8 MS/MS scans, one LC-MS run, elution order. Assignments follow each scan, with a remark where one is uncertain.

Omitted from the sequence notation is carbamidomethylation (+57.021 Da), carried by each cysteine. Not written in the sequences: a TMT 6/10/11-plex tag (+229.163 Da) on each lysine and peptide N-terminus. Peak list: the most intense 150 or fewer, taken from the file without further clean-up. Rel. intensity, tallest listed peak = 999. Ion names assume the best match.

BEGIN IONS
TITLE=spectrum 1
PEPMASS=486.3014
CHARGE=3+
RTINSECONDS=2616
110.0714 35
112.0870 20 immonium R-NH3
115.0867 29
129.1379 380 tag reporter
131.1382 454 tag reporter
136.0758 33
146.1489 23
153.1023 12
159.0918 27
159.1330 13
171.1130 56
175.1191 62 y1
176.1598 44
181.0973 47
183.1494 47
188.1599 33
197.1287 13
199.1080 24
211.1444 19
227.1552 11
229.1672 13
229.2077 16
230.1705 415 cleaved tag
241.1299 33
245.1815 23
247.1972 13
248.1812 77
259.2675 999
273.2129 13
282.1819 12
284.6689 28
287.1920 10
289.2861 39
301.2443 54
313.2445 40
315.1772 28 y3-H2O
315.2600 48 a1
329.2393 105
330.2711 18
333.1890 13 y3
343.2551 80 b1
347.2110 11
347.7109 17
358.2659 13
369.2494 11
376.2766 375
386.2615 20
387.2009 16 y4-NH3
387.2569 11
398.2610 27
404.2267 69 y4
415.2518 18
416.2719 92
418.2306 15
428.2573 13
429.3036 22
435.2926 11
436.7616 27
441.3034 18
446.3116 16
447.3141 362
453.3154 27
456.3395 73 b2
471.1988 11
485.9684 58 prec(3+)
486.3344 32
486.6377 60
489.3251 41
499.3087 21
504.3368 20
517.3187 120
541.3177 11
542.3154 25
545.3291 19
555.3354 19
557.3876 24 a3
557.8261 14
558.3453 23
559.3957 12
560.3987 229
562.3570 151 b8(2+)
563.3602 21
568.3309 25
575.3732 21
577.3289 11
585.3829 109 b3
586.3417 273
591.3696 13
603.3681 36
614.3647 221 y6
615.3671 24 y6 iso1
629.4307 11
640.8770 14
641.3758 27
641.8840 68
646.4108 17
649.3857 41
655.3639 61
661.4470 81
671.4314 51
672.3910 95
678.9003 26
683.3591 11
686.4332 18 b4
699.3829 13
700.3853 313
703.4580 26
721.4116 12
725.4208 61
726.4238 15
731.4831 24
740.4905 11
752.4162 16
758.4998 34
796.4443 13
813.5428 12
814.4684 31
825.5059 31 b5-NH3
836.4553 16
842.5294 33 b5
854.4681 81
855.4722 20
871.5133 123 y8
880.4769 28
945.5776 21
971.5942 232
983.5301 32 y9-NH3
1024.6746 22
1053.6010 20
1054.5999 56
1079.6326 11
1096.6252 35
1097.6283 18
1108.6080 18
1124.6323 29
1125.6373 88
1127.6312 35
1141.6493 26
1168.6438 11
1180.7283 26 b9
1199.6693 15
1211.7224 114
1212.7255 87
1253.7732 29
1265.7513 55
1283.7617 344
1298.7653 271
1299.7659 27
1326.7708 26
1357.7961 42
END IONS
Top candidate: LLETRPIAGTR with an M+1 precursor (prob. 0.99)
Modified residues: only the fixed ones
Taxon: Bacillus subtilis
Order not shown by the fragments: P6-I7

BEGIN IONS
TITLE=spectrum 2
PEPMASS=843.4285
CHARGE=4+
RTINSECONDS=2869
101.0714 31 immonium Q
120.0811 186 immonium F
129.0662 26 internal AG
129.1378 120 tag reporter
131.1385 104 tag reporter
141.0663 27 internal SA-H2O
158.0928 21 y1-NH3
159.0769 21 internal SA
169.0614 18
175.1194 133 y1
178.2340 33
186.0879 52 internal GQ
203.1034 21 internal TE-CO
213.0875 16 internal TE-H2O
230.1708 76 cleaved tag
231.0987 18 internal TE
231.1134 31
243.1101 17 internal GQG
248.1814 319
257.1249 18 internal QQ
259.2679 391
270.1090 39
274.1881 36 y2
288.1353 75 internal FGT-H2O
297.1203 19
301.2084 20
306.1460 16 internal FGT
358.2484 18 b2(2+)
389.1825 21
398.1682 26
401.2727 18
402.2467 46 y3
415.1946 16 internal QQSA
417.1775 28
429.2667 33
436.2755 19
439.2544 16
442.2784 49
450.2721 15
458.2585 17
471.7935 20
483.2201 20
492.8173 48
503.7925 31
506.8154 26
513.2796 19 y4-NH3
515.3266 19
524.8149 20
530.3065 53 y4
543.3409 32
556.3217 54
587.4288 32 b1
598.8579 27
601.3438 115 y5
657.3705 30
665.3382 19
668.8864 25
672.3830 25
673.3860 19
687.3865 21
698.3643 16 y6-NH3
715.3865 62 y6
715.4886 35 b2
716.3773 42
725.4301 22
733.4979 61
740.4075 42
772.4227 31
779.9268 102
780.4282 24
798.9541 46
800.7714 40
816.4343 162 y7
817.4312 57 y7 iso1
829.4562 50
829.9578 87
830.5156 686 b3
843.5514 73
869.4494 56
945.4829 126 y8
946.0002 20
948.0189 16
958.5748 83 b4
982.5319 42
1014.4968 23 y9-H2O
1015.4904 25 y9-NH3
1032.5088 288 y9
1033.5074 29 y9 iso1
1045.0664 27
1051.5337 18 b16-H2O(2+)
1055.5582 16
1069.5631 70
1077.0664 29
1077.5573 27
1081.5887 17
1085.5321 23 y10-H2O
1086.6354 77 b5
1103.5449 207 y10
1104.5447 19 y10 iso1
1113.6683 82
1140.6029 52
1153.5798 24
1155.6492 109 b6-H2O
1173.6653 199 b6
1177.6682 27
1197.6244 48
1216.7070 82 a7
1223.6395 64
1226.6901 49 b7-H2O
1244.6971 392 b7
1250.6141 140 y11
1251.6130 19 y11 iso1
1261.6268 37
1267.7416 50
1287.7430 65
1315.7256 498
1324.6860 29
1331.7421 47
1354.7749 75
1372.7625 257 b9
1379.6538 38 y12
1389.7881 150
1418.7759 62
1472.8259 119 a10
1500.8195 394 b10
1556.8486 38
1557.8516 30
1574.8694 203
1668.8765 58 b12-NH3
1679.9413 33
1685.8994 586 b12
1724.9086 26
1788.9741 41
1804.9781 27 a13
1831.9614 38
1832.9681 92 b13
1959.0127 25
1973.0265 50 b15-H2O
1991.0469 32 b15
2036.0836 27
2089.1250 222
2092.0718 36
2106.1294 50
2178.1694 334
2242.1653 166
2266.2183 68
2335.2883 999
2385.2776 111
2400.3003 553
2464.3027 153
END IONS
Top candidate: KQN[Deamidated]QQSAAGQGQFGTEFASETNAQQVR with an M+1 precursor (prob. 0.90)
Modified residues: deamidation on N3
Taxon: Bacillus subtilis
Order not shown by the fragments: A8-G9, G11-Q12, G14-T15

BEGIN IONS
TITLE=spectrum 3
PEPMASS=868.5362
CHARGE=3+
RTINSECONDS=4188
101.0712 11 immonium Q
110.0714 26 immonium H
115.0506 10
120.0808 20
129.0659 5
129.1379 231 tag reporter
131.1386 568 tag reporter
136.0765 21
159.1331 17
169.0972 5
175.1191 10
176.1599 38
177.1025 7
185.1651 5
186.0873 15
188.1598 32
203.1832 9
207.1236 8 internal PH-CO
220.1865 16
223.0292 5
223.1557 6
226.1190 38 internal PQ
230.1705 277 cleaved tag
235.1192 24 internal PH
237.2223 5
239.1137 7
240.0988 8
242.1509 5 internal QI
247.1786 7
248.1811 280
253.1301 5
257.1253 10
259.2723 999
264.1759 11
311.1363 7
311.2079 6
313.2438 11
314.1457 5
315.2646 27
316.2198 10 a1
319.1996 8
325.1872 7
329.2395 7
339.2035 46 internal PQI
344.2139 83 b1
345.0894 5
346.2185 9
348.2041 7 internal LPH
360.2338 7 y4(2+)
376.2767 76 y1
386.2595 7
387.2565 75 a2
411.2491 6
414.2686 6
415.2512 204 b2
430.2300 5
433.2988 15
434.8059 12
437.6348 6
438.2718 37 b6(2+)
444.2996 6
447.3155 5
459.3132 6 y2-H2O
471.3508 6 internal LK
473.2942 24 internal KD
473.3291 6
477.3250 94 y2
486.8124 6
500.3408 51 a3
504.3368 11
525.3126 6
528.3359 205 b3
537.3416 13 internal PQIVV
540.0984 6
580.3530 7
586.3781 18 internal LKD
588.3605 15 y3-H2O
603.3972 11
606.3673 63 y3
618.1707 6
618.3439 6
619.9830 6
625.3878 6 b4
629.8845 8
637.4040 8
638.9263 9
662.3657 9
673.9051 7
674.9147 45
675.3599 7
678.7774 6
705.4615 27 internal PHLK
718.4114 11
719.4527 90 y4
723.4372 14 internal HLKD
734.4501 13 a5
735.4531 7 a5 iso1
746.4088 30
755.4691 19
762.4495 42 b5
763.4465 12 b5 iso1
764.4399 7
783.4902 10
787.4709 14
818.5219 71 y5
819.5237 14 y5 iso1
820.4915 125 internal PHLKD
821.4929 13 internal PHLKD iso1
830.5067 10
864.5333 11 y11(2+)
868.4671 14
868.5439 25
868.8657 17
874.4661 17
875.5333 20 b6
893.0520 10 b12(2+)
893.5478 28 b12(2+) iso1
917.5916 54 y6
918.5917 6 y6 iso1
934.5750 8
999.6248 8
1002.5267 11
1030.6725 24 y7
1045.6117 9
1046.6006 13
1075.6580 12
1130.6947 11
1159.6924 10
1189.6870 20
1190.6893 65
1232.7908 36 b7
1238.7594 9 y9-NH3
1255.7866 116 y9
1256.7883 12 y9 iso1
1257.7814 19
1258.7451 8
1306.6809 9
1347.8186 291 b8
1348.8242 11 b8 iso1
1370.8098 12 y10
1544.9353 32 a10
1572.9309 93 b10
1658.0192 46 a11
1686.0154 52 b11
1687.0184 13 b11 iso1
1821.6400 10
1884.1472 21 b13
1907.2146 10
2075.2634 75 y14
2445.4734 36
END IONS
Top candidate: NALPHLKDPQIVVIETK with an M+1 precursor (prob. 0.99)
Modified residues: only the fixed ones
Taxon: Bacillus subtilis
Order not shown by the fragments: P9-Q10

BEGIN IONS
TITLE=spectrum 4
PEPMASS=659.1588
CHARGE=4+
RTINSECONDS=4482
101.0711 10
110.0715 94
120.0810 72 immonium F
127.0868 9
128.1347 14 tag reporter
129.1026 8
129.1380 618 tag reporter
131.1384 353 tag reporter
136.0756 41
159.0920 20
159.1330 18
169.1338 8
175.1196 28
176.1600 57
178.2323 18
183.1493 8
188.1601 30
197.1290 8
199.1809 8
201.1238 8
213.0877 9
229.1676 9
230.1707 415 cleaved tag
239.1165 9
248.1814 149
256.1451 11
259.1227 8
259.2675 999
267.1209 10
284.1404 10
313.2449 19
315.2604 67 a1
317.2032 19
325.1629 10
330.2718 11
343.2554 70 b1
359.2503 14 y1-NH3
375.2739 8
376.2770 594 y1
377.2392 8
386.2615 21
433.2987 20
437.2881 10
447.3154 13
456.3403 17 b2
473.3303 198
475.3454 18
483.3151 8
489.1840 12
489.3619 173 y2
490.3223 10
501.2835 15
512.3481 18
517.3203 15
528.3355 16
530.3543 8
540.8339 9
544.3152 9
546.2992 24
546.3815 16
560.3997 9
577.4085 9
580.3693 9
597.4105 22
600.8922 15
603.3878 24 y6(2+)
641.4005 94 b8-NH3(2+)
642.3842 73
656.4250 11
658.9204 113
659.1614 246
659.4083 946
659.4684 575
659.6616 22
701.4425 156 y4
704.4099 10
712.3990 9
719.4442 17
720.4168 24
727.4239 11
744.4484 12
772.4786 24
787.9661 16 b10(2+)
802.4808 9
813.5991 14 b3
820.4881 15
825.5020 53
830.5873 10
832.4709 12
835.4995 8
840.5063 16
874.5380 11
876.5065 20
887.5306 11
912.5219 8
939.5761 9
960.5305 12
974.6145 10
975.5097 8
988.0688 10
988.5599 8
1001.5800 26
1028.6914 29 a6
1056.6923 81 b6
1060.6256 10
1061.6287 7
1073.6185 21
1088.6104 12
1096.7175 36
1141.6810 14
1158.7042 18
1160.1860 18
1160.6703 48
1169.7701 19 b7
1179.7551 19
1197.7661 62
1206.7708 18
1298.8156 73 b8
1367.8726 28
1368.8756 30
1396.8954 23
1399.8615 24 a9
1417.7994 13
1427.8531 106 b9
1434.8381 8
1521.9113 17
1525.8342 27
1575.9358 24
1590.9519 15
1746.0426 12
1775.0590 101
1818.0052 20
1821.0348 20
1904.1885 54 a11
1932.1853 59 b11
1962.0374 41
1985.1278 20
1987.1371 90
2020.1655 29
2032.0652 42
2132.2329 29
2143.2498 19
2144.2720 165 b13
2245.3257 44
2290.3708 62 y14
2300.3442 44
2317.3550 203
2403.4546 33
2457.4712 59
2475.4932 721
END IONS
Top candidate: LIKGGELEEFKPDIK with an M+1 precursor (prob. 0.99)
Modified residues: only the fixed ones
Taxon: Bacillus subtilis
Order not shown by the fragments: G4-E6, P12-D13

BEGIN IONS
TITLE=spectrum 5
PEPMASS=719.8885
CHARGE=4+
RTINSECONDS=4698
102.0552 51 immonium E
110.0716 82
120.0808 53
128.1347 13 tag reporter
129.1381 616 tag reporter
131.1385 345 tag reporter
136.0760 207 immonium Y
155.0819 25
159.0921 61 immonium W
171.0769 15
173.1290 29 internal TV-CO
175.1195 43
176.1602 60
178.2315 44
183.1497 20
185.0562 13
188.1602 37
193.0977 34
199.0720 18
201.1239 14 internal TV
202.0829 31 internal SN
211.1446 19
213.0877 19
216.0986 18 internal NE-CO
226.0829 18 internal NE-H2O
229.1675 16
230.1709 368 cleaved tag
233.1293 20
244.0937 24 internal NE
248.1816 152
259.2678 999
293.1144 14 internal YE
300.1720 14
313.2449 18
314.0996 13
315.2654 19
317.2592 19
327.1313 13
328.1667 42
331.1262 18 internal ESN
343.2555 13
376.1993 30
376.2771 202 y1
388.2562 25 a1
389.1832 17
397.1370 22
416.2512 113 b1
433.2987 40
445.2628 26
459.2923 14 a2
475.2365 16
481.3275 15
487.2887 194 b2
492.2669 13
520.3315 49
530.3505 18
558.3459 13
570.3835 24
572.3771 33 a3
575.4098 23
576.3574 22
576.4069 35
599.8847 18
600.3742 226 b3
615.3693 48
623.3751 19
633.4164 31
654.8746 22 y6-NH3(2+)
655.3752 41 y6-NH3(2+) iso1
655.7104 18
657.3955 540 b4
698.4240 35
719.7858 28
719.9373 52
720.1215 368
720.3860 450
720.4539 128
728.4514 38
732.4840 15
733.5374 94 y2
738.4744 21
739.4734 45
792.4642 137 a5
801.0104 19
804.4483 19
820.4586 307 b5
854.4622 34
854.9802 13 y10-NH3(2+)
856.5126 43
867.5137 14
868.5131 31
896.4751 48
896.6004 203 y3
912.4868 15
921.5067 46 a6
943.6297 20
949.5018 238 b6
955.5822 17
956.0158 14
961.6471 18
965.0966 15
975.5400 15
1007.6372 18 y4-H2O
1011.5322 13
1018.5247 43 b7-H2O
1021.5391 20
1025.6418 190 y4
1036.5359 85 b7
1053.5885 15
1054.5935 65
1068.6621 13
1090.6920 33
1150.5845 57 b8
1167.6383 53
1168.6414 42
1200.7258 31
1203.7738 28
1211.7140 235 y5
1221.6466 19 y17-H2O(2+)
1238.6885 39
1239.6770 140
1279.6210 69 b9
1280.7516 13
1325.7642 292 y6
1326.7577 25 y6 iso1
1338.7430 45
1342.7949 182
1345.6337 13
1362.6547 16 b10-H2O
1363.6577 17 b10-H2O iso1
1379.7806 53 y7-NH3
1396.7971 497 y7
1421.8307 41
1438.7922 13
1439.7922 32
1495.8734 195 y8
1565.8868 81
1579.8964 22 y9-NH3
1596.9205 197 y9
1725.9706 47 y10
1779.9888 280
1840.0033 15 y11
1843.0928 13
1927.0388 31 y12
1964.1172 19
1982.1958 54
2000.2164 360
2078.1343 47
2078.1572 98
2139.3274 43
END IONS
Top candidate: WALGYESNETVANWEYKK with an M+1 precursor (prob. 0.99)
Modified residues: only the fixed ones
Taxon: Bacillus subtilis
Order not shown by the fragments: none

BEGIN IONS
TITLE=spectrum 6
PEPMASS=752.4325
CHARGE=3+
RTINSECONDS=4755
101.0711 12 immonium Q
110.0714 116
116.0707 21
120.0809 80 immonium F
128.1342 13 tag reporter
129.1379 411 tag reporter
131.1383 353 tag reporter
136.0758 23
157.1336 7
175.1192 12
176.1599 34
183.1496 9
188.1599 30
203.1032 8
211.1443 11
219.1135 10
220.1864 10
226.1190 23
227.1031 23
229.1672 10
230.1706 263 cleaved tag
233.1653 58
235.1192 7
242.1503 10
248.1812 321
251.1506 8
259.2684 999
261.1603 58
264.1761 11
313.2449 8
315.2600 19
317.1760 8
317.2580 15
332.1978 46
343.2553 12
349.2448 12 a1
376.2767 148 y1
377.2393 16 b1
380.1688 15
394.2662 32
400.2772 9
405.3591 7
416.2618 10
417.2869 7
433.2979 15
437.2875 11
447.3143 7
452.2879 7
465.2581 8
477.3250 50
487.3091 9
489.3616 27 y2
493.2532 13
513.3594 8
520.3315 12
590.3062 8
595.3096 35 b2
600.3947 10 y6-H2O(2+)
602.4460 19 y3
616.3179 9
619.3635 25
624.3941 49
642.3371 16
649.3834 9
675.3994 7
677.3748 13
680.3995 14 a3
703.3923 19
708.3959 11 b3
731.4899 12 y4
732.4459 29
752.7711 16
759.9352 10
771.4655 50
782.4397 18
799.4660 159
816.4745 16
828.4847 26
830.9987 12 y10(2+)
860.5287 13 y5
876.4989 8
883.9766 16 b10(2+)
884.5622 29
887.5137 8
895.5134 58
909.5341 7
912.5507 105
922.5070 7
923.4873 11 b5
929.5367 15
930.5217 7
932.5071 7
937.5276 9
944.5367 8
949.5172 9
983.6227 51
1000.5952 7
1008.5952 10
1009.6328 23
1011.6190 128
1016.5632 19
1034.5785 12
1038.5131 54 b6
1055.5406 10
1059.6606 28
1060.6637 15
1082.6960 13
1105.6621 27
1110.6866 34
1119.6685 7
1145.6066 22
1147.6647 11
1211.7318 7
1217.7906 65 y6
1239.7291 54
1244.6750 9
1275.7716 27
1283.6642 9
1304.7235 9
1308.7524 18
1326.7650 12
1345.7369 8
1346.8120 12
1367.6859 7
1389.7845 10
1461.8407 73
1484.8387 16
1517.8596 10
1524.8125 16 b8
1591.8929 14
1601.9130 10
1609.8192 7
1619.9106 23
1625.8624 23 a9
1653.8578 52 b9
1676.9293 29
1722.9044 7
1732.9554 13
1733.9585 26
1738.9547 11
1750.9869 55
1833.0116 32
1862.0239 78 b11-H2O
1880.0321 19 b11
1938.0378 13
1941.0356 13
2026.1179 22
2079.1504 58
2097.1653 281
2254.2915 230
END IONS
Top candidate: FW[Dioxidation]LSQDKEELLK (prob. 0.40)

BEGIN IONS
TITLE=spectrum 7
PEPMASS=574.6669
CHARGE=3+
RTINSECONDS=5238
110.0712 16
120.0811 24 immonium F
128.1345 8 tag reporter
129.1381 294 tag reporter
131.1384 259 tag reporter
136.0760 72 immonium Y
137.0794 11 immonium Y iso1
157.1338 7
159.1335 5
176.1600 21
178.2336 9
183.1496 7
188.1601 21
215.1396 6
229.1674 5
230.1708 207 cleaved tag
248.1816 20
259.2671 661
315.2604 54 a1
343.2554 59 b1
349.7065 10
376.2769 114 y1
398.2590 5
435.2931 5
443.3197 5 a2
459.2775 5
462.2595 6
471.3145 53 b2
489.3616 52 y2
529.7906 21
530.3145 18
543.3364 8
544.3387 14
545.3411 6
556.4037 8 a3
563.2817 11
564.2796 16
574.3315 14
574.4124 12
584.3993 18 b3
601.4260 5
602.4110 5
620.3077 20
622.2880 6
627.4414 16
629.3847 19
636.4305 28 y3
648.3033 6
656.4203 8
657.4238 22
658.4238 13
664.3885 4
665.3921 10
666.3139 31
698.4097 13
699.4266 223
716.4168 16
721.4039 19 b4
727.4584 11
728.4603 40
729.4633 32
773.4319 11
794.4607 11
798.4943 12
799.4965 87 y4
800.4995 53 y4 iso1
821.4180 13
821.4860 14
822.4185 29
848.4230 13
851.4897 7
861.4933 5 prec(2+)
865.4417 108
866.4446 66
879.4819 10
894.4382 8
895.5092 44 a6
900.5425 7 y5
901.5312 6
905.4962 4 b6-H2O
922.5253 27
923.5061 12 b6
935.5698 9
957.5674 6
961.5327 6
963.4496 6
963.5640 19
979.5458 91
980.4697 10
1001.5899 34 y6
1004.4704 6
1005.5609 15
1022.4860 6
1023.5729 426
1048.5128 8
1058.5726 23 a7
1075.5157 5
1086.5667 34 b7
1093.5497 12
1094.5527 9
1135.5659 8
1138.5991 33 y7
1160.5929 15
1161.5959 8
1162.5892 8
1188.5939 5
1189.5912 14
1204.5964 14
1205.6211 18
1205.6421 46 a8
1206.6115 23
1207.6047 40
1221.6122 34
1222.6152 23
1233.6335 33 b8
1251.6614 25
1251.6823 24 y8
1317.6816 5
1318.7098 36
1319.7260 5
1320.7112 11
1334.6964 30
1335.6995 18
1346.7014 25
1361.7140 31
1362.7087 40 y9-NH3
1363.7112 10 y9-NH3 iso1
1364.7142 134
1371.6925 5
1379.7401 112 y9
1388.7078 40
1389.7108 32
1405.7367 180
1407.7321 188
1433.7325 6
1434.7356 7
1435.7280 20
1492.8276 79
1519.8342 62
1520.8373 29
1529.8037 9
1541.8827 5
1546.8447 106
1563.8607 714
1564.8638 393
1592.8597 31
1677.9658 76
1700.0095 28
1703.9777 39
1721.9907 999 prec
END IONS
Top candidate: IQLDTTYFLK plus a sodium ion in place of a proton (+21.982 Da), site not determined (prob. 0.75)

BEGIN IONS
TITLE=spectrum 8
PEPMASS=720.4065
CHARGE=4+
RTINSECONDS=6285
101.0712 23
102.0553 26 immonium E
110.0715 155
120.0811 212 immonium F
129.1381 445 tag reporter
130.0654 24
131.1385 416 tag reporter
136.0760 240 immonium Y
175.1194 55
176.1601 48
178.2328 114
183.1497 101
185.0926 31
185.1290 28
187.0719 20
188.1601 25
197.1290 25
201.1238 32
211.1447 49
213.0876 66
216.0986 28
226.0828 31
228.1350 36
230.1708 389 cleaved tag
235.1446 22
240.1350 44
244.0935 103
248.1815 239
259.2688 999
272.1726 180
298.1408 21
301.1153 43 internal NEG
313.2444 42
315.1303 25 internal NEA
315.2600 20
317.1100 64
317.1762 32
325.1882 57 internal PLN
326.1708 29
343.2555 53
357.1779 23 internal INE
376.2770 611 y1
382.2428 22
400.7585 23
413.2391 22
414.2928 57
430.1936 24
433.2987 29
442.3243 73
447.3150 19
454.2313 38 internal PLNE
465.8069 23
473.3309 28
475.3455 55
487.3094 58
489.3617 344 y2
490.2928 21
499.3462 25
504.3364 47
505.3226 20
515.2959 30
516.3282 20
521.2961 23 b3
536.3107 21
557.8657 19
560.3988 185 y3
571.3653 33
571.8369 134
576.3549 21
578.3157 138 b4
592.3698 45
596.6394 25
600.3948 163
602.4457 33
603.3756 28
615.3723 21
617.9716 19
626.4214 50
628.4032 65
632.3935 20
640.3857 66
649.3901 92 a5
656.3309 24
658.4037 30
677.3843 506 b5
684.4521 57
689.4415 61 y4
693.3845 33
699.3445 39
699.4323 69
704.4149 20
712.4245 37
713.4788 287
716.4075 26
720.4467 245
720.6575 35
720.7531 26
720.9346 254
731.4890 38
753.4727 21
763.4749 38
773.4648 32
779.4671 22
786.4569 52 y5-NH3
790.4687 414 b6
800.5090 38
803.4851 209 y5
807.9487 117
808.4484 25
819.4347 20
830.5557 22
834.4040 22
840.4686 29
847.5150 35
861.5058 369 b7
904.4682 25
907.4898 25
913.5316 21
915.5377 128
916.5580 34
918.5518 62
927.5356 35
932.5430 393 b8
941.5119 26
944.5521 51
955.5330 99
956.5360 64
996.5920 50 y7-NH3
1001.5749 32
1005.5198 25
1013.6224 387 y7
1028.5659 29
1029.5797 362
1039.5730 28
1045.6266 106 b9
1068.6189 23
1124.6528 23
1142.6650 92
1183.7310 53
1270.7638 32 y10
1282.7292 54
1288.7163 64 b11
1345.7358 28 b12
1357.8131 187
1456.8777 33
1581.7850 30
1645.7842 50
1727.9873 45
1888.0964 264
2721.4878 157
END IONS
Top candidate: SGFGVIAAINEGYVGTVPLNEALK with an M+1 precursor (prob. 0.98)
Modified residues: only the fixed ones
Taxon: Bacillus subtilis
Order not shown by the fragments: S1-F3, N10-E11, Y13-V14, G15-V17, P18-L19

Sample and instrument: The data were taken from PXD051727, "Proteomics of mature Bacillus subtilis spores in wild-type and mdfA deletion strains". The biological source of the sample is Bacillus subtilis PY79. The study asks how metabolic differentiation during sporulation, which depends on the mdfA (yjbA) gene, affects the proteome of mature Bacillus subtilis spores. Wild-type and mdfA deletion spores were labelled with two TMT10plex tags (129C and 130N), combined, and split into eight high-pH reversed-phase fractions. Recorded for this sample: strain: PY79; material: mature spores; extract: high pH reversed-phase peptide fraction; fraction: 6. The digesting enzyme was trypsin. Tandem mass spectra were obtained on Orbitrap Fusion.